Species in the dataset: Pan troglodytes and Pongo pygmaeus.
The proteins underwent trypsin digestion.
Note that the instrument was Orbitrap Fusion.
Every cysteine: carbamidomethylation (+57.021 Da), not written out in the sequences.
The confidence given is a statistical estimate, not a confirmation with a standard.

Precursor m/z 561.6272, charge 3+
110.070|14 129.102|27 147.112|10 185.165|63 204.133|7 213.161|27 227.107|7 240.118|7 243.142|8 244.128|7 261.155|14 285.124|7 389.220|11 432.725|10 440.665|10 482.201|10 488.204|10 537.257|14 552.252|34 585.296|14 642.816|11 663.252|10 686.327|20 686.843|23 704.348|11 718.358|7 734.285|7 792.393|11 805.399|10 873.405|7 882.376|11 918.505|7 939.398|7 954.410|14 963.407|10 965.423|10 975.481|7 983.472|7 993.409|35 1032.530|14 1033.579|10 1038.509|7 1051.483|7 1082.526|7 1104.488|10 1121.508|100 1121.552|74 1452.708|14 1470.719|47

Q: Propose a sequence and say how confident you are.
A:
1. VIVSN[Deamidated]HNLTDTVQNK (secure)

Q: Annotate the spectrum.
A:
- immonium H, 110.070
- y1-H2O, 129.102
- y1, 147.112
- a2, 185.165
- b2, 213.161
- y2-NH3, 244.128
- y2, 261.155
- y3, 389.220
- y10 2+, 585.296
- y11 2+, 642.816
- y12 2+, 686.327
- y6, 704.348
- y14 2+, 792.393
- y7, 805.399
- y8, 918.505
- y9, 1032.530
- y13-H2O, 1452.708
- y13, 1470.719